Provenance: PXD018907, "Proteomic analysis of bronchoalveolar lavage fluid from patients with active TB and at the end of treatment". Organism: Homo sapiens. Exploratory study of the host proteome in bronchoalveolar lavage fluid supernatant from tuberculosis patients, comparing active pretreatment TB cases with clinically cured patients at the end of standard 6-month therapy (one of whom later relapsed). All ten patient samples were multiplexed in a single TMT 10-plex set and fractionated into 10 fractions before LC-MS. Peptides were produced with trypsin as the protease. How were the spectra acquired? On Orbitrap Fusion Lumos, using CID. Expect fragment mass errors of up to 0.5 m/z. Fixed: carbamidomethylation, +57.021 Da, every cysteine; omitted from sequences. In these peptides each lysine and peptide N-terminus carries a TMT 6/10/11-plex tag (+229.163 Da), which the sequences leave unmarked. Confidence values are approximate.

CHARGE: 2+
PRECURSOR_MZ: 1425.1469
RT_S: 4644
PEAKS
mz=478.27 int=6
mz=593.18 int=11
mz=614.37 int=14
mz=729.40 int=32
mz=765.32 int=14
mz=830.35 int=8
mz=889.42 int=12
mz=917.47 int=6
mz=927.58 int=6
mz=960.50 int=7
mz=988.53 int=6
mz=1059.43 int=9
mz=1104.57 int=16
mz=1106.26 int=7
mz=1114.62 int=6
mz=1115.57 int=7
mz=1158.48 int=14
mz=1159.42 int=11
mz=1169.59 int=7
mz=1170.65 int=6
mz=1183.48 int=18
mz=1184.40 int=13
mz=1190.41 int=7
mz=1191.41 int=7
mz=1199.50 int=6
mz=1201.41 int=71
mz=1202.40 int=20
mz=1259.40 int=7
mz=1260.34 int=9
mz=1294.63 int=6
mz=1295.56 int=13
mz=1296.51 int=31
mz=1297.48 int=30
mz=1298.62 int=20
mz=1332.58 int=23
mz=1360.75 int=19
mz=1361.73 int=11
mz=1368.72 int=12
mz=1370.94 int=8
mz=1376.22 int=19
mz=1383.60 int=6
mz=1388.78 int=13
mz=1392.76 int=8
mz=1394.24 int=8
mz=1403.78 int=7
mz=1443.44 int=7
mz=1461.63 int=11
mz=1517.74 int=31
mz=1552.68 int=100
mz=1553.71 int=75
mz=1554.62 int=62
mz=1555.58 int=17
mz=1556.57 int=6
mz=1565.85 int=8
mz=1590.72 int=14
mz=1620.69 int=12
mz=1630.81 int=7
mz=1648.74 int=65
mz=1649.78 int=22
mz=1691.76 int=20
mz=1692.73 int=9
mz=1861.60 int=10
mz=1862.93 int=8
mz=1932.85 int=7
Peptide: PTADDTSAAVTEEMPPLEGDDDTSR
Reliability: 99%
Modified residues: only the fixed ones
Calculated mass: 2848.2759 Da
Matched intensity: 49%
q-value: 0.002
Precursor neutral mass: 2848.279 Da
Cleavage: one end was not made by the enzyme
Peak identities:
m/z 478.27: y4
m/z 593.18: y5
m/z 765.32: y7
m/z 1104.57: y10
m/z 1201.41: y11
m/z 1332.58: y12
m/z 1461.63: y13
m/z 1590.72: y14
m/z 1691.76: y15
m/z 1932.85: y18
m/z 614.37: b4
m/z 729.40: b5
m/z 830.35: b6
m/z 917.47: b7
m/z 988.53: b8
m/z 1059.43: b9
m/z 1158.48: b10
m/z 1388.78: b12
m/z 1517.74: b13
m/z 1648.74: b14
m/z 1183.48: y11-H2O
m/z 1630.81: b14-H2O
m/z 889.42: a7
m/z 960.50: a8
m/z 1360.75: a12
m/z 1159.42: b10 iso1
m/z 1184.40: y11-H2O iso1
m/z 1202.40: y11 iso1
m/z 1649.78: b14 iso1
m/z 1692.73: y15 iso1